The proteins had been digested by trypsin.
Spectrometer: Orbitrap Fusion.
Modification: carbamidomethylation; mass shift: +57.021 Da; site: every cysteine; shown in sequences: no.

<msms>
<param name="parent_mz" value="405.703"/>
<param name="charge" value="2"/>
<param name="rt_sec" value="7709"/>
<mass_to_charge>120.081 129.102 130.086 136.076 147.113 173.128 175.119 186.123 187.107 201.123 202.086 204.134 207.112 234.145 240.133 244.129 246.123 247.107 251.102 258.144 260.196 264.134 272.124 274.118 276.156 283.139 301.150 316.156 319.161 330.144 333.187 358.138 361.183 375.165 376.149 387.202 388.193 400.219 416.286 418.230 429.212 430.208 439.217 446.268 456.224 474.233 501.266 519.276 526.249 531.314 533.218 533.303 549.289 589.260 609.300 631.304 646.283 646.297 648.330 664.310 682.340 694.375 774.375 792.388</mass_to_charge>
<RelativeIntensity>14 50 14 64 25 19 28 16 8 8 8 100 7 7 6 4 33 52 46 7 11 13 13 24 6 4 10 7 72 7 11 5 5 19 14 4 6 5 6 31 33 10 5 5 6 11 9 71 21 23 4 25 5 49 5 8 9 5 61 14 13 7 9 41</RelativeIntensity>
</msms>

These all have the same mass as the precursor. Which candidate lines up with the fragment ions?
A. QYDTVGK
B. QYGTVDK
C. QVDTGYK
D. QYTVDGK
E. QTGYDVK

QYTVDGK, candidate D. Tally of matched b and y ions: 4 for A, 3 for B, 2 for C, 6 for D and 2 for E.

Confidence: firm, 99%
Annotated peaks: 129.102 [y1-H2O], 130.086 [y1-NH3], 136.076 [immonium Y], 147.113 [y1], 173.128 [int. TV-CO], 186.123 [y2-H2O], 187.107 [y2-NH3], 201.123 [int. TV], 204.134 [y2], 264.134 [a2], 272.124 [int. VDG], 274.118 [b2-H2O], 301.150 [y3-H2O], 319.161 [y3], 375.165 [b3-H2O], 376.149 [b3-NH3], 400.219 [y4-H2O], 418.230 [y4], 474.233 [b4-H2O], 501.266 [y5-H2O], 519.276 [y5], 589.260 [b5-H2O], 646.283 [b6-H2O], 682.340 [y6]